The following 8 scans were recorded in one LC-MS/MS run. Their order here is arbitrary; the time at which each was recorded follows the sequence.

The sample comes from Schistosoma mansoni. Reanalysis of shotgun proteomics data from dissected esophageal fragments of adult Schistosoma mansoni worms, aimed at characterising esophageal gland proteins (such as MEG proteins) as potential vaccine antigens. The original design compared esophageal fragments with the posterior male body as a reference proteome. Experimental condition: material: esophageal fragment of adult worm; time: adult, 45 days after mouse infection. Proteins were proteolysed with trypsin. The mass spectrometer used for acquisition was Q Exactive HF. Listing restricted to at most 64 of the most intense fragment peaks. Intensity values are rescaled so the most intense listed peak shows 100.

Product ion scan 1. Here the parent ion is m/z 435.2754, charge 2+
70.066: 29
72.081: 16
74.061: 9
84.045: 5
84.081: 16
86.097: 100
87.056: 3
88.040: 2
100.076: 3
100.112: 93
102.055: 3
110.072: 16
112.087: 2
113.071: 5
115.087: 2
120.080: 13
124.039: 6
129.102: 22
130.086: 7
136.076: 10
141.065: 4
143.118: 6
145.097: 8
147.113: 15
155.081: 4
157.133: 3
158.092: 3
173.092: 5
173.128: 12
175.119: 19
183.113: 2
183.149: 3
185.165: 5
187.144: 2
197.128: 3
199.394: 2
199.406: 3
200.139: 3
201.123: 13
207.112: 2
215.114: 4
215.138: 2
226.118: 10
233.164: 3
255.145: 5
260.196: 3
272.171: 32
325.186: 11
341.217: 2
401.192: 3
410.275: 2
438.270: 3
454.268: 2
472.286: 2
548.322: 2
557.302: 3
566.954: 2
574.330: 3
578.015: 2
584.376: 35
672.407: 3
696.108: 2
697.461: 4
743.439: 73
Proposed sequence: ATLPQVIK
Match confidence: 98%
Assignments: 70.066 -> immonium P, 72.081 -> immonium V, 74.061 -> immonium T, 84.045 -> immonium Q-NH3, 84.081 -> immonium K-NH3, 86.097 -> immonium L/I, 129.102 -> y1-H2O, 130.086 -> y1-NH3, 145.097 -> a2, 147.113 -> y1, 155.081 -> b2-H2O, 173.092 -> b2, 260.196 -> y2, 325.186 -> int. PQV, 341.217 -> int. QVI, 438.270 -> int. LPQV, 584.376 -> y5, 697.461 -> y6
Eluted at 39.4 min

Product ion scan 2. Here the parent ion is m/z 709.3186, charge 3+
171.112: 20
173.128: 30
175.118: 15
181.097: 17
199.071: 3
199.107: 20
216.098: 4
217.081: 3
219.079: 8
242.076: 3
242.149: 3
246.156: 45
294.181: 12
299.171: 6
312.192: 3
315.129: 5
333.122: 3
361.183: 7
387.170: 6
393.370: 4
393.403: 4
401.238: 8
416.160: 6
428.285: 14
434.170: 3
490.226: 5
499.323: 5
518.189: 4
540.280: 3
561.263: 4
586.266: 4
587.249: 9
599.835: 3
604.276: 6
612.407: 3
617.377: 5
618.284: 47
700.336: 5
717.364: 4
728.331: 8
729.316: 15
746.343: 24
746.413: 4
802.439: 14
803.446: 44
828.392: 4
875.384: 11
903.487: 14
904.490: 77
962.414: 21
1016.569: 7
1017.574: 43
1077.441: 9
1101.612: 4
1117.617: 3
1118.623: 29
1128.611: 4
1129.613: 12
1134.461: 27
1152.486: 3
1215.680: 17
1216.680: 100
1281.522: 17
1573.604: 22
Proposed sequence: AM(ox)NTLGIQFGDSEQGAEDAR
Match confidence: 99%
Assignments: 175.118 -> y1, 181.097 -> y3++, 219.079 -> b2, 246.156 -> y2, 299.171 -> int. GIQ, 315.129 -> int. EQG, 333.122 -> b3, 361.183 -> y3, 416.160 -> b4-H2O, 434.170 -> b4, 490.226 -> y4, 540.280 -> b6-CH4SO, 561.263 -> y5, 586.266 -> b6-H2O, 587.249 -> b6-NH3, 604.276 -> b6, 618.284 -> y6, 700.336 -> b7-NH3, 717.364 -> b7, 728.331 -> y7-H2O, 729.316 -> y7-NH3, 746.343 -> y7, 828.392 -> b8-NH3, 875.384 -> y8, 962.414 -> y9, 1077.441 -> y10, 1134.461 -> y11, 1281.522 -> y12
Apparently also in the isolation window: TVPTLTGEQSILR [z=2] - 802.439 -> y7, 903.487 -> y8, 1016.569 -> y9, 1117.617 -> y10
Eluted at 51.6 min

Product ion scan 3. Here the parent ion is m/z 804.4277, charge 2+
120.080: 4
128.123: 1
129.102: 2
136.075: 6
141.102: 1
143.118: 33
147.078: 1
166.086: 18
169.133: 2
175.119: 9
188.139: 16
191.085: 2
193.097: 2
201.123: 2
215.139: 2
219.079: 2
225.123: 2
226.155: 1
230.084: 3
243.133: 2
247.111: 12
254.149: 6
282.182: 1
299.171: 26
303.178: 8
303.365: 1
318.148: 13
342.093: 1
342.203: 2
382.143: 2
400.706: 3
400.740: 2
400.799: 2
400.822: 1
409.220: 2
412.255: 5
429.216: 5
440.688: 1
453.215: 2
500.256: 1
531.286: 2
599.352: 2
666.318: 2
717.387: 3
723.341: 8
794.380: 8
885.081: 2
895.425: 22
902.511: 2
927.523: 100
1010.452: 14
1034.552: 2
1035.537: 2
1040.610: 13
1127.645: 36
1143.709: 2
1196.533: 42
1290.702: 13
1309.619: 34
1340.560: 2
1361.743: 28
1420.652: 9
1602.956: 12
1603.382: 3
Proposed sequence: VM(ox)AYSLPISVVEQR
Match confidence: 99%
Assignments: 136.075 -> immonium Y, 175.119 -> y1, 191.085 -> int. M(ox)A-CO, 201.123 -> int. SL, 219.079 -> int. M(ox)A, 247.111 -> b2, 254.149 -> b3-CH4SO, 303.178 -> y2, 318.148 -> b3, 382.143 -> int. M(ox)AY, 531.286 -> y4, 717.387 -> y6, 927.523 -> y8, 1040.610 -> y9, 1127.645 -> y10, 1290.702 -> y11, 1361.743 -> y12
Eluted at 59.8 min

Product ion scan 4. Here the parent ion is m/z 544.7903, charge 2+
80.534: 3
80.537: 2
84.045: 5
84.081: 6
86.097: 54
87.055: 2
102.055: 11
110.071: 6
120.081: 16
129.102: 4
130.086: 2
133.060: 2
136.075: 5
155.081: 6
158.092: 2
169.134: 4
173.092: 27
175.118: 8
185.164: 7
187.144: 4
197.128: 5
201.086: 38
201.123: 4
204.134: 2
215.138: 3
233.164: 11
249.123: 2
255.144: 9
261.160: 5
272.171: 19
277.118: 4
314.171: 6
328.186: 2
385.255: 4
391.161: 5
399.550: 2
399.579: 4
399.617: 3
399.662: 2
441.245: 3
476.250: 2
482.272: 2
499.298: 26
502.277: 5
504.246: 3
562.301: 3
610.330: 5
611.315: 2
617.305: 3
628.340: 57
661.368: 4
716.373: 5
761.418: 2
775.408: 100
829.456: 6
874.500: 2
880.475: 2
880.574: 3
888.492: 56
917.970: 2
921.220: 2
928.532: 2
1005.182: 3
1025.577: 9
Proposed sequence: AELFENIPR
Match confidence: 99%
Assignments: 84.045 -> immonium E-H2O, 86.097 -> immonium L/I, 87.055 -> immonium N, 102.055 -> immonium E, 120.081 -> immonium F, 158.092 -> y1-NH3, 173.092 -> a2, 175.118 -> y1, 201.086 -> b2, 233.164 -> int. LF-CO, 249.123 -> int. FE-CO, 255.144 -> y2-NH3, 261.160 -> int. LF, 272.171 -> y2, 277.118 -> int. FE, 314.171 -> b3, 385.255 -> y3, 391.161 -> int. FEN, 482.272 -> y4-NH3, 499.298 -> y4, 504.246 -> int. LFEN, 610.330 -> y5-H2O, 611.315 -> y5-NH3, 628.340 -> y5, 775.408 -> y6, 888.492 -> y7
Apparently also in the isolation window: VLNNPAPVIVDFHAK [z=3] - 441.245 -> b4, 502.277 -> y4, 617.305 -> y5, 716.373 -> y6, 829.456 -> y7, 1025.577 -> y9
Eluted at 50.7 min

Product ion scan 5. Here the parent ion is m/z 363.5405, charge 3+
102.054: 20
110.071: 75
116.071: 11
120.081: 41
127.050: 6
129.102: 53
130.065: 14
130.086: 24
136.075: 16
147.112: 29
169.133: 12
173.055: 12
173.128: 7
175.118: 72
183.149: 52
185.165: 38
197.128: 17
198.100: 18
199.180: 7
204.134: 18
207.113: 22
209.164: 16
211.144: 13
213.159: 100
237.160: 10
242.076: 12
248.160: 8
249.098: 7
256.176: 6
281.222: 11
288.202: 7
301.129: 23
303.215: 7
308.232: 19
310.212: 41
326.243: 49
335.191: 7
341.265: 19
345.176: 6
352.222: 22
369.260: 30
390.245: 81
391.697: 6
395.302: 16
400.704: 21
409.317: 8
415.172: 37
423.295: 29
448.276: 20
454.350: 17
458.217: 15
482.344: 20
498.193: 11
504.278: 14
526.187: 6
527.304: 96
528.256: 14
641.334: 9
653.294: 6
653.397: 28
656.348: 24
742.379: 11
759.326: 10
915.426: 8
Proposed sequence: YHNLILSTK
Match confidence: 99%
Assignments: 110.071 -> immonium H, 116.071 -> y2-NH3++, 129.102 -> y1-H2O, 130.086 -> y1-NH3, 136.075 -> immonium Y, 147.112 -> y1, 248.160 -> y2, 301.129 -> b2, 335.191 -> y3, 415.172 -> b3, 448.276 -> y4, 528.256 -> b4, 641.334 -> b5
Apparently also in the isolation window: VLLPIDGSEHSKR [z=4] - 175.118 -> y1, 213.159 -> b2, 303.215 -> y2, 326.243 -> b3, 390.245 -> y3, 423.295 -> b4, 527.304 -> y4, 656.348 -> y5, 915.426 -> y8
Eluted at 35.2 min

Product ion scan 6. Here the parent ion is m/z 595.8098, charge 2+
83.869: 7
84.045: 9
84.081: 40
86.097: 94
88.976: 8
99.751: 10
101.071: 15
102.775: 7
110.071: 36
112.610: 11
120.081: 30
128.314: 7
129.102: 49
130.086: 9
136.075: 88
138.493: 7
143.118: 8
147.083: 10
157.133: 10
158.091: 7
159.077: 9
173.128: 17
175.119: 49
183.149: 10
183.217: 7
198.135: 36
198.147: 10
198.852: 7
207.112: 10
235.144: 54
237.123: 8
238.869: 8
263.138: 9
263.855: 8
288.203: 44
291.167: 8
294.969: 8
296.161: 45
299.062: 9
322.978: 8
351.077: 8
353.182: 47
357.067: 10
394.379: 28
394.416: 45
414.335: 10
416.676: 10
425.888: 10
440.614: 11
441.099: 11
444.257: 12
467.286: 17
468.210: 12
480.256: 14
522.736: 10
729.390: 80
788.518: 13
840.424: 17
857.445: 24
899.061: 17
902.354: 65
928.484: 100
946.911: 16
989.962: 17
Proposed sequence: VYAQGLDATPR
Match confidence: 99%
Assignments: 84.045 -> immonium Q-NH3, 86.097 -> immonium L/I, 101.071 -> immonium Q, 136.075 -> immonium Y, 158.091 -> y1-NH3, 175.119 -> y1, 235.144 -> a2, 263.138 -> b2, 444.257 -> y4, 729.390 -> y7, 840.424 -> y8-NH3, 857.445 -> y8, 928.484 -> y9
Eluted at 34.7 min

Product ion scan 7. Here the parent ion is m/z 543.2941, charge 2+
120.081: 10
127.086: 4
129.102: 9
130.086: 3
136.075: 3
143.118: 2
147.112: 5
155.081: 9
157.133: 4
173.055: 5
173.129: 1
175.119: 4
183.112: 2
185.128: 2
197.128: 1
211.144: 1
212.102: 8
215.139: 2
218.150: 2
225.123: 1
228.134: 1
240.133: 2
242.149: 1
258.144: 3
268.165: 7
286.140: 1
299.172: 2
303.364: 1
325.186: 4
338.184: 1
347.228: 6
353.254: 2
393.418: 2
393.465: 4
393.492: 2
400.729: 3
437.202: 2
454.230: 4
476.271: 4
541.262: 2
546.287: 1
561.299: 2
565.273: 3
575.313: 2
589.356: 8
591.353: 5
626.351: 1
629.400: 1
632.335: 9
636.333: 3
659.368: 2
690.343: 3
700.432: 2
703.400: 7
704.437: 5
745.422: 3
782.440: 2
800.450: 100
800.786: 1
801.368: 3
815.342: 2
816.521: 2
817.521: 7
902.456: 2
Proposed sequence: DGLPNLESLK
Match confidence: 99%
Assignments: 129.102 -> y1-H2O, 130.086 -> y1-NH3, 147.112 -> y1, 173.055 -> b2, 211.144 -> int. LP, 212.102 -> int. PN, 228.134 -> int. NL, 258.144 -> a3, 268.165 -> int. GLP, 286.140 -> b3, 325.186 -> int. LPN, 347.228 -> y3, 400.729 -> y7++, 454.230 -> int. PNLE, 476.271 -> y4, 541.262 -> int. PNLES, 589.356 -> y5, 703.400 -> y6, 782.440 -> y7-H2O, 800.450 -> y7
Eluted at 56.4 min

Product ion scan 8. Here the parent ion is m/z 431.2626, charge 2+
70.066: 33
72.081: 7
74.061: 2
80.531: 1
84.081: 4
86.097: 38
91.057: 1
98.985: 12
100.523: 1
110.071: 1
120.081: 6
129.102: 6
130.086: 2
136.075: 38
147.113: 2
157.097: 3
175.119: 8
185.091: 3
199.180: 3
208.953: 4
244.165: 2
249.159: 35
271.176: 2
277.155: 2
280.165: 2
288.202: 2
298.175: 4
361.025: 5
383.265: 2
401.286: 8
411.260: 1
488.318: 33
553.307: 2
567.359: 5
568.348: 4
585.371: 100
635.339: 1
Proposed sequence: YIPSLIR
Match confidence: 99%
Assignments: 70.066 -> immonium P, 86.097 -> immonium L/I, 136.075 -> immonium Y, 157.097 -> int. PS-CO, 175.119 -> y1, 185.091 -> int. PS, 249.159 -> a2, 271.176 -> y2-NH3, 277.155 -> b2, 280.165 -> int. IPS-H2O, 288.202 -> y2, 298.175 -> int. IPS, 401.286 -> y3, 411.260 -> int. IPSL, 488.318 -> y4, 567.359 -> y5-H2O, 568.348 -> y5-NH3, 585.371 -> y5
Eluted at 46.9 min